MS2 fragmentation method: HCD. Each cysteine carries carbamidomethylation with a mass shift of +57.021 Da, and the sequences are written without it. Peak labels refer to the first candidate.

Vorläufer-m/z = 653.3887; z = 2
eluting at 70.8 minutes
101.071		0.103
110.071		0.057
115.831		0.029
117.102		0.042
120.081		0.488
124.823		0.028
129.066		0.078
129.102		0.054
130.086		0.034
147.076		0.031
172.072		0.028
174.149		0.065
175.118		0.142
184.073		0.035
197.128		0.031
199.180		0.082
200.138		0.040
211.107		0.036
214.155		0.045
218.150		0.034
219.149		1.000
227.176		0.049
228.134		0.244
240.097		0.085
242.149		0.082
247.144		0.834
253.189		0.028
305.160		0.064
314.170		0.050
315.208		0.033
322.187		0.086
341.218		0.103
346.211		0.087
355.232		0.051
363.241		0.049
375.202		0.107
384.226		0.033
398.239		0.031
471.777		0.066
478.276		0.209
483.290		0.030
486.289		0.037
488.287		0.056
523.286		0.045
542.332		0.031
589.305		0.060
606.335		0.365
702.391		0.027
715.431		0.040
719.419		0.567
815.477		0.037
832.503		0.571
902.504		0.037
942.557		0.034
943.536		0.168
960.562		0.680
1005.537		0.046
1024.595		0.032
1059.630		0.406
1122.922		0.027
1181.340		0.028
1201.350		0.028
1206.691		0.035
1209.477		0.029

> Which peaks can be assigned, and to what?
y1 at 175.118; y2 at 322.187; y4 at 478.276; y5 at 606.335; y6 at 719.419; y7 at 832.503; y8 at 960.562; y9 at 1059.630; y10 at 1206.691; b2 at 247.144; b3 at 346.211; y2-NH3 at 305.160; y5-NH3 at 589.305; y6-NH3 at 702.391; y7-NH3 at 815.477; y8-NH3 at 943.536; a2 at 219.149; internal LL-CO at 199.180; internal VQ-CO at 200.138; internal QL-CO at 214.155; internal LL at 227.176; internal VQ at 228.134; internal QL at 242.149; internal VQL at 341.218; internal QLL at 355.232; internal FVQ at 375.202; internal LQGV at 398.239; internal QLLQ at 483.290; internal FVQL at 488.287; imm. Q at 101.071; imm. F at 120.081

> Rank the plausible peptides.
{"VFVQLLQGVFR": 0.99}

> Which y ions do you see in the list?
y1, y2, y4, y5, y6, y7, y8, y9 and y10.

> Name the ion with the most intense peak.
Ion: a2. m/z: 219.149. Corresponds to the first 2 residues (VF), charge 1+, minus CO.

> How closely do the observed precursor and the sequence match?
theoretical_mz=653.3875; error=+1.8 ppm.

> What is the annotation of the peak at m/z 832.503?
m/z: 832.503 | Ion: y7 | Description: the last 7 residues (LLQGVFR), charge 1+